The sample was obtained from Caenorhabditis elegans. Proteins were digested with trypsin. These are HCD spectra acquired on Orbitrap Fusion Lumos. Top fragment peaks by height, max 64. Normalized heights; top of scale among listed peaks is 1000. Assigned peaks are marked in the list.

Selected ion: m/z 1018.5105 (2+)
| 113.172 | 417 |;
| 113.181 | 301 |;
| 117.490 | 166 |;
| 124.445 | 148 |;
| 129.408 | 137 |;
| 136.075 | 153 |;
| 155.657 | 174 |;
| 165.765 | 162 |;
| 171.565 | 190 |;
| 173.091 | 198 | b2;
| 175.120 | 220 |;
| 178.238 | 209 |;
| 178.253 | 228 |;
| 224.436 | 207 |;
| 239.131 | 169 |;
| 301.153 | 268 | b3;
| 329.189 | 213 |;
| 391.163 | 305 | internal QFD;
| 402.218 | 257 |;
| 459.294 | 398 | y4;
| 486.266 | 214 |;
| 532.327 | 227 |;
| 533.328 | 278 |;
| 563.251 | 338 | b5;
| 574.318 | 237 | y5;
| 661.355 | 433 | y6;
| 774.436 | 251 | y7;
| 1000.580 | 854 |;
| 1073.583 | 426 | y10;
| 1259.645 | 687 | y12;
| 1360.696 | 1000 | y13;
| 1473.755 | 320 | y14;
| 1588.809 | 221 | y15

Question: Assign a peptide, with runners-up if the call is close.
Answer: TAQFDITGEGLELSDIQAK
ID confidence: 99%

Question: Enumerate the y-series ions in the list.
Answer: y4, y5, y6, y7, y10, y12, y13, y14 and y15.

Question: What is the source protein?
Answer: Calponin-homology (CH) domain-containing protein (fln-2, D0VWL6), residues 975 to 993.